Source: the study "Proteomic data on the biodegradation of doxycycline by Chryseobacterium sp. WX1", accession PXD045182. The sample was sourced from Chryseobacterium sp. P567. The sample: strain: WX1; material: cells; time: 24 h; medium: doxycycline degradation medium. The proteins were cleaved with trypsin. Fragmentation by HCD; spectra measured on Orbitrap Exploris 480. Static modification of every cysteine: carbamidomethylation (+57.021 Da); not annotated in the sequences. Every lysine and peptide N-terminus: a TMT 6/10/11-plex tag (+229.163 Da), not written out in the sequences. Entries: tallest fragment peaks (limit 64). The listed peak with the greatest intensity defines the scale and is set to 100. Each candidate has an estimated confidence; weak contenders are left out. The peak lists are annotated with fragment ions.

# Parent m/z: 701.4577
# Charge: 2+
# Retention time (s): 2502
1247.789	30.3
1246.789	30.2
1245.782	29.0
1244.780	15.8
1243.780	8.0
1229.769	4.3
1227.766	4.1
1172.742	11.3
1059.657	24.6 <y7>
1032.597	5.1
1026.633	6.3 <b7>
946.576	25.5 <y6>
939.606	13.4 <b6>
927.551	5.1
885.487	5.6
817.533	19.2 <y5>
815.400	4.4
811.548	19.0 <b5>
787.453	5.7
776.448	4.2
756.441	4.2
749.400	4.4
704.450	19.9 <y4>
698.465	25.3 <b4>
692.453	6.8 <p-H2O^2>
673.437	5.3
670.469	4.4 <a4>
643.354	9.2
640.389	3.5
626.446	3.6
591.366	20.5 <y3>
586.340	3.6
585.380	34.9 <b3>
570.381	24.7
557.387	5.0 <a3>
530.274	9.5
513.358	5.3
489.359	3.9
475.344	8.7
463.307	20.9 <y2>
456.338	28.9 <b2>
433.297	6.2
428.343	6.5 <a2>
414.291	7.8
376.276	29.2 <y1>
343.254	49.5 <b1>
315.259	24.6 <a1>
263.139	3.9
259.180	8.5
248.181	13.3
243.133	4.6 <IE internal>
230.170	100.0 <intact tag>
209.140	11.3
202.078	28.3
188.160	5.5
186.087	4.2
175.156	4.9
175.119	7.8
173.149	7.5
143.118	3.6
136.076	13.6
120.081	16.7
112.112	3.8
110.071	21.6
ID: LIELLQSK
Estimated confidence: 99%
PTMs: only the fixed ones; Molecular formula: C59[13C]8H118N12[15N]2O17; Calculated monoisotopic mass: 1400.9008 Da; Mass error: +0.0 ppm; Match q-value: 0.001; Order not fixed by the main ion series: none